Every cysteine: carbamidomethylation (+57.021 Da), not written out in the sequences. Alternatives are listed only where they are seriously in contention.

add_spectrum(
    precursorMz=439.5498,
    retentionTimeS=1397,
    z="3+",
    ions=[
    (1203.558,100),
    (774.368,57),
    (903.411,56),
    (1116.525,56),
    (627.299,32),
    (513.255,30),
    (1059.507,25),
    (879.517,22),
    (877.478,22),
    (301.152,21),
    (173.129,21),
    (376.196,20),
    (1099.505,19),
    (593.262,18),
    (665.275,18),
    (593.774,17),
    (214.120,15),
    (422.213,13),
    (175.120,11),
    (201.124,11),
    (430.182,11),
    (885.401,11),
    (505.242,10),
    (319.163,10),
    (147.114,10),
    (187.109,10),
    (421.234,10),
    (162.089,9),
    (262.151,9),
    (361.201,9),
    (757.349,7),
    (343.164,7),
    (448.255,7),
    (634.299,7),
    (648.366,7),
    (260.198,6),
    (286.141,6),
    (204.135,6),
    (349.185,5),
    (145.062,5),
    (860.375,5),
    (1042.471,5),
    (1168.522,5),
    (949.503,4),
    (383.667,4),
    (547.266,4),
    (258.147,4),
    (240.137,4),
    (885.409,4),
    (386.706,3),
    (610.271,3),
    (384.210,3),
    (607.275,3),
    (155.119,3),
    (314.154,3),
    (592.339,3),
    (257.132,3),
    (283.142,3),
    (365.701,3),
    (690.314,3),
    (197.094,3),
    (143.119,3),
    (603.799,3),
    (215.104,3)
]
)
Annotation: y1 +R = 175.120; y2 +S = 262.151; y3 +N = 376.196; y4 +H = 513.255; y4++ = 257.132; y5 +N = 627.299; y5++ = 314.154; y6 +F = 774.368; y7 +E = 903.411; y8 +K[+27.9949] = 1059.507; y9 +G = 1116.525; y10 +S = 1203.558; b2 +LS = 201.124; b3 +G = 258.147; y5-NH3 = 610.271; y6-NH3 = 757.349; y7-H2O = 885.401; y8-NH3 = 1042.471; y9-NH3 = 1099.505; y10-NH3++ = 593.774; b3-H2O = 240.137; a2 = 173.129; int(SG) = 145.062; int(GK[+27.9949]) = 214.120; int(SGK[+27.9949]-H2O) = 283.142; int(K[+27.9949]E) = 286.141; int(SGK[+27.9949]) = 301.152; int(GK[+27.9949]E) = 343.164
Leading candidate: LSGK[+27.9949]EFNHNSR (0.90)
Modified residues: formylation on K4 | Chemical formula: C55H85N19O19 | Error: +0.5 ppm | Share of listed intensity explained: 68% | Bond coverage: 10 of 10 | Species: Homo sapiens | Neutral mass: 1315.628 Da | Order not shown by the fragments: none

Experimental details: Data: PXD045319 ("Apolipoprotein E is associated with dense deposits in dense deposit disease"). Biological source: Homo sapiens. Enzyme used for proteolysis: trypsin.